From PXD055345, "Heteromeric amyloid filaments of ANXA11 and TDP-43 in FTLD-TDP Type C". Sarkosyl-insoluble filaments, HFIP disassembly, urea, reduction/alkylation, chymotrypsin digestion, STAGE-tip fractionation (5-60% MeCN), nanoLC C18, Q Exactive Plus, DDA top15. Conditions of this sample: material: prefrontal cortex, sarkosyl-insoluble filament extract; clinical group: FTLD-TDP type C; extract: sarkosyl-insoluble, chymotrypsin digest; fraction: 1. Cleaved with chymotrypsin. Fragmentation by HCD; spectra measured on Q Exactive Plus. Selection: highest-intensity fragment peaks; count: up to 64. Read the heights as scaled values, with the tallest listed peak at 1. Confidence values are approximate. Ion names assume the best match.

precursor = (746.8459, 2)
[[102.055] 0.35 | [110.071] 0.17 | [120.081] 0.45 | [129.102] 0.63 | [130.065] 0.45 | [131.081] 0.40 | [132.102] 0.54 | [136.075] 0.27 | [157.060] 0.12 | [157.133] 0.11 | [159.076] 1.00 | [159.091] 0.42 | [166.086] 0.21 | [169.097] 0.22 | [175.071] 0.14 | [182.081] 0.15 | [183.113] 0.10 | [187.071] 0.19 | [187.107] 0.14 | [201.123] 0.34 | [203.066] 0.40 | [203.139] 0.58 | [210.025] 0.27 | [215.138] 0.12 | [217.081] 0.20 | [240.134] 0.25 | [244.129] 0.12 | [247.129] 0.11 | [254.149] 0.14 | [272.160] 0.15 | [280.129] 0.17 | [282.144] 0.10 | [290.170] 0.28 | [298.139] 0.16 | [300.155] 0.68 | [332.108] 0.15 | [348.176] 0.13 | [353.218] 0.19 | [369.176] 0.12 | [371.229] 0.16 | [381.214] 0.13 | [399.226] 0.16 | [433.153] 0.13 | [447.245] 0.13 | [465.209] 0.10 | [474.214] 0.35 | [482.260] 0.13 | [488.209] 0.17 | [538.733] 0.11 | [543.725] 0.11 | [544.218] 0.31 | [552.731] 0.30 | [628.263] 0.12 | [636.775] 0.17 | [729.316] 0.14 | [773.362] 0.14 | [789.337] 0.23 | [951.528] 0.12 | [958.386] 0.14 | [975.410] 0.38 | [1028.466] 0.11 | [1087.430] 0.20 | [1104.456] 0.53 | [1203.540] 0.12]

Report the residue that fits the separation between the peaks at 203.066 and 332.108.
The two peaks differ by 129.042; this matches glutamate (E), residue mass 129.043.

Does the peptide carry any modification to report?
No, none to report.

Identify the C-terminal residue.
Residue: leucine or isoleucine (L/I).

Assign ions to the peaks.
102.055: imm(E)
132.102: y1+
159.091: imm(W)
175.071: a2+
203.066: b2+
203.139: y2+
272.160: y3-H2O+
290.170: y3+
332.108: b3+
371.229: y4-H2O+
433.153: b4+
488.209: b8++
543.725: b9-H2O++
544.218: b5-NH3+
552.731: b9++
636.775: b11-H2O++
789.337: b7+
958.386: b8-NH3+
975.410: b8+
1087.430: b9-NH3+
1104.456: b9+

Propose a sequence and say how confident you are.
SDETKNNWEVSAL (prob. 0.99)